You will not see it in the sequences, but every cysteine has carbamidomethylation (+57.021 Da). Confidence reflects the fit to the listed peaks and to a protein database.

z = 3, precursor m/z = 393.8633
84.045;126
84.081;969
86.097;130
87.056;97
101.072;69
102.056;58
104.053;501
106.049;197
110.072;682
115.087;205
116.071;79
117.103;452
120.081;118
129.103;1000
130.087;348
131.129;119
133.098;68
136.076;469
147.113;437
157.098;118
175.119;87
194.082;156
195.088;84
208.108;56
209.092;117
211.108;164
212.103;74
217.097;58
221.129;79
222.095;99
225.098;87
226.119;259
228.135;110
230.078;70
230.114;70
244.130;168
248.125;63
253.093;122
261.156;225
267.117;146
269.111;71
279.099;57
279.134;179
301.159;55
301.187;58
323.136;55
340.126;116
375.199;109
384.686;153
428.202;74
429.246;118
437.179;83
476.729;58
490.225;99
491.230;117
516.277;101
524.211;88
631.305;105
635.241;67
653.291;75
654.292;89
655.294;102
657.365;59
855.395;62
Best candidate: VQPSHDSPANK
Estimated confidence: 99%
Next best: -
Monoisotopic mass: 1178.5680 Da
Precursor error: +0.1 ppm
Explained intensity: 50%
Protein: Putative formate dehydrogenase SAV2309 (SAV2309, Q931G2)
Protein positions: 285-295
Organism: Staphylococcus aureus
Neutral mass: 1178.568 Da
Interpreted peaks:
84.045;126 imm(Q-NH3)
84.081;969 imm(K-NH3)
86.097;130 ?
87.056;97 imm(N)
101.072;69 imm(Q)
102.056;58 ?
104.053;501 ?
106.049;197 ?
110.072;682 imm(H)
115.087;205 ?
116.071;79 ?
117.103;452 ?
120.081;118 ?
129.103;1000 y1-H2O
130.087;348 y1-NH3
131.129;119 ?
133.098;68 ?
136.076;469 ?
147.113;437 y1
157.098;118 ?
175.119;87 ?
194.082;156 ?
195.088;84 ?
208.108;56 ?
209.092;117 ?
211.108;164 b2-NH3
212.103;74 ?
217.097;58 ?
221.129;79 ?
222.095;99 ?
225.098;87 ?
226.119;259 ?
228.135;110 b2
230.078;70 ?
230.114;70 ?
244.130;168 y2-NH3
248.125;63 ?
253.093;122 ?
261.156;225 y2
267.117;146 ?
269.111;71 ?
279.099;57 ?
279.134;179 ?
301.159;55 ?
301.187;58 ?
323.136;55 ?
340.126;116 SHD internal
375.199;109 ?
384.686;153 y7++
428.202;74 y8++
429.246;118 y4
437.179;83 PSHD internal
476.729;58 y9++
490.225;99 ?
491.230;117 ?
516.277;101 y5
524.211;88 PSHDS internal
631.305;105 y6
635.241;67 ?
653.291;75 ?
654.292;89 ?
655.294;102 ?
657.365;59 ?
855.395;62 y8

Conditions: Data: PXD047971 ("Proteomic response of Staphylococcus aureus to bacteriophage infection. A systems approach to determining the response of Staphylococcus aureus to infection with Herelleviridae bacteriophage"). Sample from Staphylococcus aureus. Recorded for this sample: strain: SA191REV (sequence type 239); material: cells; medium: LB. Proteolysis: trypsin. Data were collected on Q Exactive HF.